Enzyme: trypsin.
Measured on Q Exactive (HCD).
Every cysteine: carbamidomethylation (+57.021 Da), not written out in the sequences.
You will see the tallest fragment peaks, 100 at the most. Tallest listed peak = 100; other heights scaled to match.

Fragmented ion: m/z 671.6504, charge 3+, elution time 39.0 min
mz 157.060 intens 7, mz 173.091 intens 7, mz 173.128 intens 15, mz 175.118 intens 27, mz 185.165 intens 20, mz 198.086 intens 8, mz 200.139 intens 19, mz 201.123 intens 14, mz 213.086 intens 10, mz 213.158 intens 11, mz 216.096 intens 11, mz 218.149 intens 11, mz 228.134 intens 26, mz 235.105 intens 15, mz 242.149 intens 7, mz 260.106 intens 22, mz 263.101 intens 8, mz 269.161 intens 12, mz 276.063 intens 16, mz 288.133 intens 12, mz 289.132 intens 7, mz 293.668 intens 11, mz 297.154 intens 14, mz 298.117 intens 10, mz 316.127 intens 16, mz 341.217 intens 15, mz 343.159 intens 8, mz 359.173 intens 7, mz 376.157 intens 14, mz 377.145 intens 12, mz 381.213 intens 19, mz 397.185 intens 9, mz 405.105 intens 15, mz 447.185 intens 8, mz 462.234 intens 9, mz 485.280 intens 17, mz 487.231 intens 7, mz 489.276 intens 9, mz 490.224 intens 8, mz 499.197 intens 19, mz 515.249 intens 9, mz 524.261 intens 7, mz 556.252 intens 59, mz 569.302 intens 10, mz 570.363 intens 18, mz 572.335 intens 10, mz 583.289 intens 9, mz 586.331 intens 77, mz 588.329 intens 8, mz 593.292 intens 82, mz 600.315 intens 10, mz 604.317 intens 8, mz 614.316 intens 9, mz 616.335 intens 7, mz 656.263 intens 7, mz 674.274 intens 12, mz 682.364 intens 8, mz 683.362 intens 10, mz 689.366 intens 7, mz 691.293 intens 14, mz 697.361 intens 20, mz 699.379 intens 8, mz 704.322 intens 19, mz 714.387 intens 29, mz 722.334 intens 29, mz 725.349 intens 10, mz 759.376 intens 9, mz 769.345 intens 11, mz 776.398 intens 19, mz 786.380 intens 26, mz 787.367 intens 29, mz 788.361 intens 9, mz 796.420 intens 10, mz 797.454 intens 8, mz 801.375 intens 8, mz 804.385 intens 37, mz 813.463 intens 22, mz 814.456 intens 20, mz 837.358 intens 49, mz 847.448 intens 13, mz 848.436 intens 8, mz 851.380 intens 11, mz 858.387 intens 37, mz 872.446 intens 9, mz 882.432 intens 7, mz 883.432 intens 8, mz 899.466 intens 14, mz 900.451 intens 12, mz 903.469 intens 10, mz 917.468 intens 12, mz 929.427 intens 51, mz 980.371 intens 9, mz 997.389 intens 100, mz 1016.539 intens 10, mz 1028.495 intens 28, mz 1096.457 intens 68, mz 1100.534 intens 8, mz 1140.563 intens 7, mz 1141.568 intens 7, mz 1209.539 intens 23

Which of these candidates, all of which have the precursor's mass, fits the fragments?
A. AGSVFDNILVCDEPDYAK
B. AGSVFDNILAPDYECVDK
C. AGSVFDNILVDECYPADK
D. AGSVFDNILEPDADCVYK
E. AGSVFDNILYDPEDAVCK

A, that is, AGSVFDNILVCDEPDYAK. Count the b and y ions that match: 15 for A, 7 for B, 12 for C, 7 for D and 7 for E.

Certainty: 99%
Peak assignments:
997.389,y8+
593.292,y5+
1096.457,y9+
837.358,y7+
804.385,b8+
722.334,y6+
787.367,b8-NH3+
786.380,b8-H2O+
1209.539,y10+
381.213,y3+
200.139,y2-H2O+
499.197,y8++
704.322,y6-H2O+
341.217,internal NIL
405.105,internal CDE
691.293,b7+
201.123,y2-NH3+
899.466,b9-H2O+
674.274,b7-NH3+
900.451,b9-NH3+
377.145,internal FDN
917.468,b9+
216.096,b3+
218.149,y2+
1016.539,b10+
980.371,y8-NH3+
462.234,b5+
447.185,internal PDYA
198.086,b3-H2O+
343.159,internal DNI